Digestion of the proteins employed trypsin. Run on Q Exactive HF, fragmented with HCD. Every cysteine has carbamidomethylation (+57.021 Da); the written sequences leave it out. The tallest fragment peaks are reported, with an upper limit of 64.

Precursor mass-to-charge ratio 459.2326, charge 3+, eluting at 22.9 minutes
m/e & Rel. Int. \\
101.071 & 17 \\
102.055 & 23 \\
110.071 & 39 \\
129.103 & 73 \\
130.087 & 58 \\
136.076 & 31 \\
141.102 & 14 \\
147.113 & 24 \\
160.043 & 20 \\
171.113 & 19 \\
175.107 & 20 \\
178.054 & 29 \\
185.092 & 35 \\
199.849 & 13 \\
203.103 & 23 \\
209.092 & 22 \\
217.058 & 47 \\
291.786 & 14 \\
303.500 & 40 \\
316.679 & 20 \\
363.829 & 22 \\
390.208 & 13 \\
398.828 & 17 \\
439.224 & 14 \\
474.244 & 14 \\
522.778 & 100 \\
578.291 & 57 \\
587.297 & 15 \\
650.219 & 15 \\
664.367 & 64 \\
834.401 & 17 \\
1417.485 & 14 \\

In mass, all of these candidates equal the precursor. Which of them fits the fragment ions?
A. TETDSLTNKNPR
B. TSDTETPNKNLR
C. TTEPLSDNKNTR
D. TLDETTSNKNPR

TTEPLSDNKNTR, choice C. Tally of matched b and y ions: 1 for A, 0 for B, 7 for C and 0 for D.

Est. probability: 0.99
Marked peaks:
immonium E: 102.055
a2: 175.107
b2-H2O: 185.092
b2: 203.103
y5++: 316.679
y3: 390.208
y8++: 474.244
y9++: 522.778
y10-H2O++: 578.291
y10++: 587.297
y7: 834.401